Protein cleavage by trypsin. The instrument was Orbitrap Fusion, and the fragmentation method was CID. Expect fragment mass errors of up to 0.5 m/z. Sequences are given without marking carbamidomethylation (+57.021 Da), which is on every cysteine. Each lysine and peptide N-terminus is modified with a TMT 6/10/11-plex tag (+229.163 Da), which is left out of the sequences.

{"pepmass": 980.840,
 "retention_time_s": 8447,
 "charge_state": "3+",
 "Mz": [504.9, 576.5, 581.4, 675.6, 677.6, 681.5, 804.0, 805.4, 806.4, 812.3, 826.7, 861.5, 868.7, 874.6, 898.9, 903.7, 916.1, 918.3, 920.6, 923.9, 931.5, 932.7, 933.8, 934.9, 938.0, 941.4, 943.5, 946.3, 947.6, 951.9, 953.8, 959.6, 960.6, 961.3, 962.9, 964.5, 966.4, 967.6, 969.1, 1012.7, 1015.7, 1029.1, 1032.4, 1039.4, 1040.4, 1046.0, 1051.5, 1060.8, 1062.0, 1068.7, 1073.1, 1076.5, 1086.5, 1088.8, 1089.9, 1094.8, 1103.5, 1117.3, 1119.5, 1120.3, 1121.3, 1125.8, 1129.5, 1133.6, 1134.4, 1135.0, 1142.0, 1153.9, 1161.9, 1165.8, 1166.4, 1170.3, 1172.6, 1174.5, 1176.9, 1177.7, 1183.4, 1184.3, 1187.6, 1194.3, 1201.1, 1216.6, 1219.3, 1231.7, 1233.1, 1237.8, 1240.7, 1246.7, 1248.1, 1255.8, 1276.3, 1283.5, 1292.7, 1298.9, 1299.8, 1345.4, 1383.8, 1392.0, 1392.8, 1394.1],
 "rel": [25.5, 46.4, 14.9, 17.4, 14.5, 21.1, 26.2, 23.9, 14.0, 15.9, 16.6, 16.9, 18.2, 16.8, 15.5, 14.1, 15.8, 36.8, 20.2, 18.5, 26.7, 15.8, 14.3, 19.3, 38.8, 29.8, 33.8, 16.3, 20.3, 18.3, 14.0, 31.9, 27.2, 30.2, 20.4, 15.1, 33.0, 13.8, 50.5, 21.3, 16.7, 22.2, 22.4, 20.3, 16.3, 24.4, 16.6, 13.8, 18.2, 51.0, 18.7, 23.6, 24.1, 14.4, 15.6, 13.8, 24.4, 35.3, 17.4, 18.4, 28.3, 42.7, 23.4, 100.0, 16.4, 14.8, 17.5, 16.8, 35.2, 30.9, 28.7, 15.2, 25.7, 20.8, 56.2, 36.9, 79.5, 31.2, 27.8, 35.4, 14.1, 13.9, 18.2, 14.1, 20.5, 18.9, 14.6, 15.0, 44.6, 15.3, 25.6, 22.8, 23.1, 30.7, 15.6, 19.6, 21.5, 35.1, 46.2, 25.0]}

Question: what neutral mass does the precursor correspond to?
2939.498 Da, which is the difference m/z − 1.00728 multiplied by 3.

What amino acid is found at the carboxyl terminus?
The residue is lysine (K).

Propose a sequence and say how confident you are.
DMLSELSTVMNEQITGRDDLSK
Conf.: secure

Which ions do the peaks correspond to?
b19++ = 1183.4, y19++ = 1176.9, y17++ = 1068.7, y3 = 576.5, b18++ = 1125.8, b6 or y14++ = 918.3, y21++ = 1298.9, b15++ = 961.3, b5 = 805.4, y20++ = 1233.1, y13++ = 868.7

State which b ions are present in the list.
b5, b15, b18 and b19.